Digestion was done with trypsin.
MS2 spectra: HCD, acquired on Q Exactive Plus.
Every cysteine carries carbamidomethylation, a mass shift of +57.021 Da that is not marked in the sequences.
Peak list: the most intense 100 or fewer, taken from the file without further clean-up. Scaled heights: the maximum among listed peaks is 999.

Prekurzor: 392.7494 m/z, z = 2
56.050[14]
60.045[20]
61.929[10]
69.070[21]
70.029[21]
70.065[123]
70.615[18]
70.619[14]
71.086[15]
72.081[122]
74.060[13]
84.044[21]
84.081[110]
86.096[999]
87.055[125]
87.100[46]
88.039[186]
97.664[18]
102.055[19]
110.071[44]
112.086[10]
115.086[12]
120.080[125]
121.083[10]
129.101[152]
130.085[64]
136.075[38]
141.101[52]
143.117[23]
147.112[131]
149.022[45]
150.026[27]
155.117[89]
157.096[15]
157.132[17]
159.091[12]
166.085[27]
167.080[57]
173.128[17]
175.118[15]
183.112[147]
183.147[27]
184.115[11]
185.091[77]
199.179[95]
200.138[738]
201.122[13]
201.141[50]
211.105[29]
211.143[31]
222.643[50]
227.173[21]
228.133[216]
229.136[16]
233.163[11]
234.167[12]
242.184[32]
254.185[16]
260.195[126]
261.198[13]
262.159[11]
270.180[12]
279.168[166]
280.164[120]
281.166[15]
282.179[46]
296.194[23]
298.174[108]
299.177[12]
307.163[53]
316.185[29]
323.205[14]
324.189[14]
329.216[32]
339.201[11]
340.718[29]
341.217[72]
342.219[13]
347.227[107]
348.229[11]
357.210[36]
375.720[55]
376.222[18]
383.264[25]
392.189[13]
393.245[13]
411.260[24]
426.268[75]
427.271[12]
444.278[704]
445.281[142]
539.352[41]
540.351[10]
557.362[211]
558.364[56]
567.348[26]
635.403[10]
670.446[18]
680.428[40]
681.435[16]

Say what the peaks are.
- immonium S, 60.045
- immonium P, 70.065
- immonium K-NH3, 84.081
- immonium L/I, 86.096
- a(1), 87.055
- immonium L/I isotope, 87.100
- y(1)-H2O, 129.101
- y(1)-NH3, 130.085
- y(1), 147.112
- PS-CO internal, 157.096
- PS-H2O internal, 167.080
- SL-CO internal, 173.128
- SL-H2O internal, 183.112
- IP-CO internal, 183.147
- SL-H2O internal isotope, 184.115
- PS internal, 185.091
- LI-CO internal, 199.179
- a(2), 200.138
- SL internal, 201.122
- a(2) isotope, 201.141
- b(2)-NH3, 211.105
- IP internal, 211.143
- y(4)++, 222.643
- LI internal, 227.173
- b(2), 228.133
- b(2) isotope, 229.136
- y(2)-H2O, 242.184
- y(2), 260.195
- y(2) isotope, 261.198
- y(5)-H2O++, 270.180
- IPS-H2O internal, 280.164
- IPS-H2O internal isotope, 281.166
- IPS internal, 298.174
- IPS internal isotope, 299.177
- b(3)-H2O, 323.205
- b(3)-NH3, 324.189
- y(3)-H2O, 329.216
- b(3), 341.217
- b(3) isotope, 342.219
- y(3), 347.227
- y(3) isotope, 348.229
- LIPS internal, 411.260
- y(4)-H2O, 426.268
- y(4)-H2O isotope, 427.271
- y(4), 444.278
- y(4) isotope, 445.281
- y(5)-H2O, 539.352
- y(5)-H2O isotope, 540.351
- y(5), 557.362
- y(5) isotope, 558.364
- y(6), 670.446

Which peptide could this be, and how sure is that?
1. NLIPSLK (very strong, 99%)

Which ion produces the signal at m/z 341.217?
m/z 341.217 = b(3); the first 3 residues (NLI), charge 1+.

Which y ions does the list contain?
y1, y2, y3, y4, y5 and y6.

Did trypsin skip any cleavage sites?
There are none.